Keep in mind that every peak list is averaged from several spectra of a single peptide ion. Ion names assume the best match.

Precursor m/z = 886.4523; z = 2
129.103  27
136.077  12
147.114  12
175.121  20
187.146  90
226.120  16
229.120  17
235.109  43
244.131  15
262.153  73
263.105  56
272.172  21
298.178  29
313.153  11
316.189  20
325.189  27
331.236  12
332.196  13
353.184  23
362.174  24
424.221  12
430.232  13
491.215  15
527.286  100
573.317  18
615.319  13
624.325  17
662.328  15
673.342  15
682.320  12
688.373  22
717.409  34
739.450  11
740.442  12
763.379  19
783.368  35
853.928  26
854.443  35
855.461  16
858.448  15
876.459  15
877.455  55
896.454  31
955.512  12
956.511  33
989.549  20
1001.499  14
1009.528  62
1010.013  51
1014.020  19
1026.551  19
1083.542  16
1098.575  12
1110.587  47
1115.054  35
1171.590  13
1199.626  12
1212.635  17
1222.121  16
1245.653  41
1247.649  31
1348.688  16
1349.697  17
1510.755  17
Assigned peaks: 175.12 -> y1, 262.15 -> y2, 325.19 -> a4, 353.18 -> b4, 424.22 -> b5, 615.32 -> y11-H2O 2+, 624.33 -> y11 2+, 662.33 -> b7, 682.32 -> y6, 763.38 -> b8, 783.37 -> y7, 858.45 -> b9-H2O, 876.46 -> b9, 877.46 -> parent-H2O 2+, 896.45 -> y8, 989.55 -> b10, 1009.53 -> y9, 1110.59 -> y10, 1247.65 -> y11, 1348.69 -> y12, 1349.70 -> y12 isotope, 1510.76 -> b15
Peptide call: Q[Gln->pyro-Glu]AGIATHTLITSAFDSR
Reliability: almost certain, 99%
Mods: cyclisation to pyroglutamate on Q1 | Elemental formula: C77H122N22O26 | Theoretical neutral mass: 1770.8901 Da | Share of listed intensity explained: 36% | Bond coverage: 10 of 16 | Residues the ladder does not order: Q1-I4, S12-D15

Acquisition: The sample material stems from Escherichia coli. Peptides were fragmented with HCD.